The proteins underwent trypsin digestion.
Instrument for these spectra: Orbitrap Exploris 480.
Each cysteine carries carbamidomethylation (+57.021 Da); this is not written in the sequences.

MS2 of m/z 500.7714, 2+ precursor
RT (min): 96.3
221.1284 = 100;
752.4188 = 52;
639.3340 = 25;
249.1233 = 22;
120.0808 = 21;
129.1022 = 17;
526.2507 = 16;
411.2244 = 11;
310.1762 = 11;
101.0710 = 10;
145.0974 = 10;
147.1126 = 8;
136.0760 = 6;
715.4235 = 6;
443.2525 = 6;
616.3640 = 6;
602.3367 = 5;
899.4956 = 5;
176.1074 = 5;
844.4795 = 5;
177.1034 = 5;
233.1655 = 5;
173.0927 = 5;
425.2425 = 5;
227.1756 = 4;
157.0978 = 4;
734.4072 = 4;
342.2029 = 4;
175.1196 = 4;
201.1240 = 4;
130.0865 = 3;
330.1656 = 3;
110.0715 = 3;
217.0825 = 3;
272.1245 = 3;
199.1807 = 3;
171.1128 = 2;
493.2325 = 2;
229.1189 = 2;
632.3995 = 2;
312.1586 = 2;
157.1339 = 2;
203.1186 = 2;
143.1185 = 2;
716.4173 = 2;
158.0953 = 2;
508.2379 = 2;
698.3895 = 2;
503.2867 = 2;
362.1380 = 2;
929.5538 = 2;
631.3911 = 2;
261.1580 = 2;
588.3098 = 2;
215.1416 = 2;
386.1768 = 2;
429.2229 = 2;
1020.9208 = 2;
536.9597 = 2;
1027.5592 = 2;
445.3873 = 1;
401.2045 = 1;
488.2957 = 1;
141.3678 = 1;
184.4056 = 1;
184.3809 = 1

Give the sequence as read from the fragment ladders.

Since the precursor at m/z 500.7714 has charge 2+, its neutral mass is 999.528 Da.

y series, read from the C-terminus, beginning at water plus a proton (19.018):
y1 147.1126: +128.0948 = K
y2 310.1762: +163.0636 = Y
y3 411.2244: +101.0482 = T
y4 526.2507: +115.0263 = D
y5 639.3340: +113.0833 = L/I
y6 752.4188: +113.0848 = L/I
y7 899.4956: +147.0768 = F
Final y -> MH+: 101.04 = T

Matched to TFLIDTYK, 999.528 Da calc. Telling L from I takes more than these masses.

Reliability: 99%
Interpreted peaks: a2 = 221.1284, y6 = 752.4188, y5 = 639.3340, b2 = 249.1233, imm(F) = 120.0808, y1-H2O = 129.1022, y4 = 526.2507, y3 = 411.2244, y2 = 310.1762, y1 = 147.1126, imm(Y) = 136.0760, internal-LIDT = 443.2525, y7 = 899.4956, internal-FL-CO = 233.1655, internal-LI = 227.1756, y6-H2O = 734.4072, internal-LID = 342.2029, internal-ID-CO = 201.1240, y1-NH3 = 130.0865, internal-IDT = 330.1656, internal-DT = 217.0825, internal-LI-CO = 199.1807, internal-IDTY = 493.2325, internal-ID = 229.1189, y4-H2O = 508.2379, internal-FL = 261.1580